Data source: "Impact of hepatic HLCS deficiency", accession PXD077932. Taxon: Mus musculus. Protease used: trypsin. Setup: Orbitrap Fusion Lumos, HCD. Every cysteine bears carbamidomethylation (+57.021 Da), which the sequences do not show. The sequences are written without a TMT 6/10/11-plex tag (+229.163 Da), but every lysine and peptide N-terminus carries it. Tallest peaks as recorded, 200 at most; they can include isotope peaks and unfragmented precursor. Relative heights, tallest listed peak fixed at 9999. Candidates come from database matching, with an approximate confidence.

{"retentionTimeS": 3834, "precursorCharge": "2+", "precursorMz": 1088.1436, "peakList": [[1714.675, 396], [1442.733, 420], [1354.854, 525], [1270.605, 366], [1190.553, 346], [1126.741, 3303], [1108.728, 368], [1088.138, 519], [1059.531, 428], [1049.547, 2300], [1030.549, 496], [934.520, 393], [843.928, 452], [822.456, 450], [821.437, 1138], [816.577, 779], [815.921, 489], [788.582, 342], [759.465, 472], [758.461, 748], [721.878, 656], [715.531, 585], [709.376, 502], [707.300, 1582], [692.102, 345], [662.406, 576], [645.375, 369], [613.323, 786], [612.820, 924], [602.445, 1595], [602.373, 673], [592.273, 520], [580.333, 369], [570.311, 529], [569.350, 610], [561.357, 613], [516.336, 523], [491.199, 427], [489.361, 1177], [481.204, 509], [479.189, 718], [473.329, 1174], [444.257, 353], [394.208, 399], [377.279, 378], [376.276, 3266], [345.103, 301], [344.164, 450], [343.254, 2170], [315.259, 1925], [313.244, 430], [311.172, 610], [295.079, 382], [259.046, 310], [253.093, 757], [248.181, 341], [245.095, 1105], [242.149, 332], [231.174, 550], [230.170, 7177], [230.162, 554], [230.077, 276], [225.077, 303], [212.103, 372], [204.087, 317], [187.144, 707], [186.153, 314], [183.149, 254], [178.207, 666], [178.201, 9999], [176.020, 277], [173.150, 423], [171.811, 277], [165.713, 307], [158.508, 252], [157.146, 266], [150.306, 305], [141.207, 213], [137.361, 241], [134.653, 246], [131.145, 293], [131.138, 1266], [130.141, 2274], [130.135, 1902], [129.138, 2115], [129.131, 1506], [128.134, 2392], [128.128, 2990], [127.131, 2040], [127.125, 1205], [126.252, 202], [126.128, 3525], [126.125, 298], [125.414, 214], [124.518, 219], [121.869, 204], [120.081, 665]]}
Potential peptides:
1) IPEHDLDPNVTIILK (confidence 99%)
Molecular formula: C94[13C]8H169N21[15N]2O28
Mass error: +0.5 ppm
Explained intensity: 60%
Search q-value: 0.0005
From protein: Ribosome-binding protein 1 (Rrbp1, Q99PL5)
Neutral mass: 2174.273 Da
Residues the ladder does not order: P2-E3, H4-D5, P8-V10
Annotated peaks:
230.170  tag ion
126.128  reporter
1126.741  y8
376.276  y1
128.128  reporter
128.134  reporter
1049.547  b7
130.141  reporter
343.254  b1
129.138  reporter
127.131  reporter
315.259  a1
130.135  reporter
602.445  y3
707.300  PEHDLD internal
129.131  reporter
131.138  reporter
127.125  reporter
489.361  y2
821.437  b5
816.577  y5
479.189  PEHD internal
721.878  b11-H2O++
311.172  PNV internal
569.350  b3
715.531  y4
231.174  tag ion isotope
1354.854  y10
592.273  PEHDL internal
1088.138  parent++
481.204  HDLD internal
934.520  b6
377.279  y1 isotope
1108.728  y8-H2O
126.125  reporter
131.145  reporter